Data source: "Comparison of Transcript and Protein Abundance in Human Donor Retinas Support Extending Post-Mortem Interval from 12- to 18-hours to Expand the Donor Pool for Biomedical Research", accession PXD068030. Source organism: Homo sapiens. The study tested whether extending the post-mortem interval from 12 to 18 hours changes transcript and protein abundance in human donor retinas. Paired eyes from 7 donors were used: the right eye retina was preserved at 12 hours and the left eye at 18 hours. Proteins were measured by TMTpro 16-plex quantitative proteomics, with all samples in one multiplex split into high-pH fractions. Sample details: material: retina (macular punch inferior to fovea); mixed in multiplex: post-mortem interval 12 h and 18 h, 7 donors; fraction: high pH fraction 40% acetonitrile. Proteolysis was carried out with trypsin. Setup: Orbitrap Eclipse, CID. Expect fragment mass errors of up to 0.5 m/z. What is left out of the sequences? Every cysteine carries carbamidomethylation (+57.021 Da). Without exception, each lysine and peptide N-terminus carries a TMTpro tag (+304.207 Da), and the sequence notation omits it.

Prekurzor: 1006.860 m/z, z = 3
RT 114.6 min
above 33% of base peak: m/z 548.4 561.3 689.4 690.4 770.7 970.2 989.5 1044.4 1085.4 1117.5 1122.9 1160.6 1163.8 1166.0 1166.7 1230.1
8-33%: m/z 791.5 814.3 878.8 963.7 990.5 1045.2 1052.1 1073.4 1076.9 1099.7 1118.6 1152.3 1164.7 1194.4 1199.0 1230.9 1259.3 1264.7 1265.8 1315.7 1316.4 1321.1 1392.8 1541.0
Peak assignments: 561.3 (y5), 689.4 (y7), 989.5 (y10), 1117.5 (y11), 791.5 (b4), 963.7 (b6), 1163.8 (b8), 1264.7 (b9), 1392.8 (b10), 1044.4 (b16++), 1166.0 (b18++), 1194.4 (b19++), 1230.1 (b20++), 878.8 (b13-H2O++), 814.3 (b12++ or y15++), 690.4 (y7 iso1), 990.5 (y10 iso1), 1118.6 (y11 iso1), 1164.7 (b8 iso1), 1265.8 (b9 iso1)
Peptide call: LLLFGDSITQFSFQQGGWGASLADR (prob. 0.90)
PTMs: only the fixed ones; Elemental formula: C132[13C]7H209N33[15N]2O40; Calculated monoisotopic mass: 3017.5572 Da; Share of listed intensity explained: 48%; Cleavages seen: 11 of 24; Protein: Isoamyl acetate-hydrolyzing esterase 1 homolog (IAH1, Q2TAA2); Residues: 18-42; Protein's organism: Homo sapiens; Observed mass: 3017.558 Da; Order taken from the database: L1-F4, G5-D6, S7-I8, F11-Q14, G17-W18, S21-R25